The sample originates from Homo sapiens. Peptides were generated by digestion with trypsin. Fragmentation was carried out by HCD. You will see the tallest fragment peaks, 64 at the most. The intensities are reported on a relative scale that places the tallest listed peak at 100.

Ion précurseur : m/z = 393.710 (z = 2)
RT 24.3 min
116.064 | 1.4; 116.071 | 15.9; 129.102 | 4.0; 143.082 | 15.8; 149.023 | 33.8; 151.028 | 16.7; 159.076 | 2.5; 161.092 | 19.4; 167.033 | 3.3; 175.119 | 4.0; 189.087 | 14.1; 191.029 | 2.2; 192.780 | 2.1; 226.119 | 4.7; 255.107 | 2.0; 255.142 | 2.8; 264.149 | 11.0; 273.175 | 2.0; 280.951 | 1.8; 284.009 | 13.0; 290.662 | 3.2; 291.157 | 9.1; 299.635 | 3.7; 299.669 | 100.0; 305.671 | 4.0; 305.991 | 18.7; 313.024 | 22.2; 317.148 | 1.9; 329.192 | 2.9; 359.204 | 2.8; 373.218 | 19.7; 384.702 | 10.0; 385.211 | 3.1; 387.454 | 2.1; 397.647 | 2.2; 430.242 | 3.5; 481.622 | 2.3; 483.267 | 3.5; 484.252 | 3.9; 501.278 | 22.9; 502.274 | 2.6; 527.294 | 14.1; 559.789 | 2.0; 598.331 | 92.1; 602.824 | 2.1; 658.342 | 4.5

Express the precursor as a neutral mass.
A neutral mass of 785.405 Da follows from (m/z − 1.00728) × 2.

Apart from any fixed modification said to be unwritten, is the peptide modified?
Modifications to report: none.

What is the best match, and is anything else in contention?
STPQTPR
Estimated confidence: 0.95

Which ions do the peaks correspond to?
161.09 -> a2; 175.12 -> y1; 189.09 -> b2; 226.12 -> int PQ; 255.14 -> y2-NH3; 290.66 -> y5-H2O 2+; 291.16 -> y5-NH3 2+; 299.67 -> y5 2+; 373.22 -> y3; 384.70 -> prec-H2O 2+; 483.27 -> y4-H2O; 484.25 -> y4-NH3; 501.28 -> y4; 598.33 -> y5

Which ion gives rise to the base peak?
The peak at m/z 299.669 belongs to y5 2+, i.e. the last 5 residues (PQTPR), charge 2+.